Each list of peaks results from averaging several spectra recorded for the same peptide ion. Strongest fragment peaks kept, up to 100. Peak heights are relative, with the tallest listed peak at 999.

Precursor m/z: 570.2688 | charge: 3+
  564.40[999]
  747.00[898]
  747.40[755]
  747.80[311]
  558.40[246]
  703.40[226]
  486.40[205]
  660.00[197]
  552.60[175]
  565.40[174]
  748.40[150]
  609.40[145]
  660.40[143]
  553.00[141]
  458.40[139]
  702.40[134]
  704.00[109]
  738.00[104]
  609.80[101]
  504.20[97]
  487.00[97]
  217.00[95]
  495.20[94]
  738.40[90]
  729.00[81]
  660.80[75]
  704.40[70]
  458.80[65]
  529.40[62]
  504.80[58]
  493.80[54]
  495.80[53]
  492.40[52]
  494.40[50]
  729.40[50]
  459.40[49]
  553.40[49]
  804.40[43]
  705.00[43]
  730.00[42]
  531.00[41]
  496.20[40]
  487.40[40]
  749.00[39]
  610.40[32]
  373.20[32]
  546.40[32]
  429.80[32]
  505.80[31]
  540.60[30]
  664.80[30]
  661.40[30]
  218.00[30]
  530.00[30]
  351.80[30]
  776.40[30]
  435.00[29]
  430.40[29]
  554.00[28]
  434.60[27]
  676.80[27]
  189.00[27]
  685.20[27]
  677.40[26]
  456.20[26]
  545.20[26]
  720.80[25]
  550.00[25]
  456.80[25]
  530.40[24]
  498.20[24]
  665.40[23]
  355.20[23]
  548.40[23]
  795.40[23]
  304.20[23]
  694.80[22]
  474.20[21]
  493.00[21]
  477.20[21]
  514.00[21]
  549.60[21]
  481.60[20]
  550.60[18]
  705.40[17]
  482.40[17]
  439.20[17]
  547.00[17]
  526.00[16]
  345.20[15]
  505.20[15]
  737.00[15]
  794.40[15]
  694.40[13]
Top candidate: TDSSTC[Carbamidomethyl]AAGRPASQTAK (confidence 99%)
Modified residues: carbamidomethylation on C6
Intensity explained: 40%
Backbone bonds with an ion: 7 of 16
Order not fixed by the main ion series: T1-D2, C6-A8, G9-R10, A12-K17
Assignments: parent-H2O^3 = 564.40; y15^2 = 747.00; y14^2 = 703.40; y13^2 = 660.00; b11^2 = 552.60; y12^2 = 609.40; y9^2 = 458.40; y7 = 702.40; b10^2 = 504.20; b2 = 217.00; b10-H2O^2 = 495.20; b3 = 304.20

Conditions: The sample was prepared from Danio rerio. The fragments were produced by CID. Fragment m/z values are accurate only to about 0.5.